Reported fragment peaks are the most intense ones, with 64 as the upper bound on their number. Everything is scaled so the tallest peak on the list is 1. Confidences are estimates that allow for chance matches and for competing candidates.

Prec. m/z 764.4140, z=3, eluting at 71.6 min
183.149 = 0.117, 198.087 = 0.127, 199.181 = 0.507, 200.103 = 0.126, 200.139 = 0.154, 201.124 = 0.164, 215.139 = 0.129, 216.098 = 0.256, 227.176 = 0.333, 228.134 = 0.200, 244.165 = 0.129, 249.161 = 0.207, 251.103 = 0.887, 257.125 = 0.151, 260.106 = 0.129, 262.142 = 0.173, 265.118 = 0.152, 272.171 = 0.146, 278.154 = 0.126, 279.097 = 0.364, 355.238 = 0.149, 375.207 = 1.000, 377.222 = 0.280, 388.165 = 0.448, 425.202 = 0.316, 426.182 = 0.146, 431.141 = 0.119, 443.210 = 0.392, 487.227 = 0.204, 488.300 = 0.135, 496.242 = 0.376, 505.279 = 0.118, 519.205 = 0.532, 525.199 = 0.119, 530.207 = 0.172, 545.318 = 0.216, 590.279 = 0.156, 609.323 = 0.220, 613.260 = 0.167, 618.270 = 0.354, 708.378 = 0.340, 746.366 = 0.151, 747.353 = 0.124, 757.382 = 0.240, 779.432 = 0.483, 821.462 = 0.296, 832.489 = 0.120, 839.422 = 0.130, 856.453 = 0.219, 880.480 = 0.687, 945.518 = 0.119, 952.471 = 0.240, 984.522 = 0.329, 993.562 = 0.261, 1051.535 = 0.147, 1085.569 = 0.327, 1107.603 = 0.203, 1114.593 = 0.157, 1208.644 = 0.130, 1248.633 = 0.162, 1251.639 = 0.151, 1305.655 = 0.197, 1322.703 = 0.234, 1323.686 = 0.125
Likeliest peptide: LLQSSNNVLNTNLTGLLAYDK (99%)
Mods: none
Chemical formula: C100H167N27O34
Calculated monoisotopic mass: 2290.2169 Da
Backbone bonds with an ion: 14 of 20
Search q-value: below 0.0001
Neutral mass: 2290.220 Da
Stretches of unproven order: S4-N7, G15-L16, D20-K21
Annotated peaks: 262.142 [y(2)+], 425.202 [y(3)+], 496.242 [y(4)+], 609.323 [y(5)+], 779.432 [y(7)+], 880.480 [y(8)+], 993.562 [y(9)+], 1107.603 [y(10)+], 1208.644 [y(11)+], 1322.703 [y(12)+], 227.176 [b(2)+], 355.238 [b(3)+], 757.382 [b(7)+], 856.453 [b(8)+], 1305.655 [y(12)-NH3+], 839.422 [b(8)-NH3+], 199.181 [a(2)+]
Another precursor seems to contribute: DYYTYLYGLPMK, 2+, precursor 763.87. Ions: 278.154 [y(2)+], 279.097 [b(2)+], 375.207 [y(3)+], 708.378 [y(6)+], 821.462 [y(7)+], 984.522 [y(8)+], 1085.569 [y(9)+], 1248.633 [y(10)+]

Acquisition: Source species: Maribacter sp. MAR_2009_72. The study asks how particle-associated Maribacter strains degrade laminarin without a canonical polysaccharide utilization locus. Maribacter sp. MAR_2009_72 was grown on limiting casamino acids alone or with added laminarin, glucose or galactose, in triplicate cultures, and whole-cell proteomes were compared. Conditions of this sample: strain: MAR_2009_72 (DSM 29384); material: cells; medium: HaHa_100V with 0.3 g/L casamino acids; treatment: galactose; dose: 2 g/L; time: harvest at OD600 0.25. Protease for the digest: trypsin. Spectra from Q Exactive HF, fragmentation method HCD.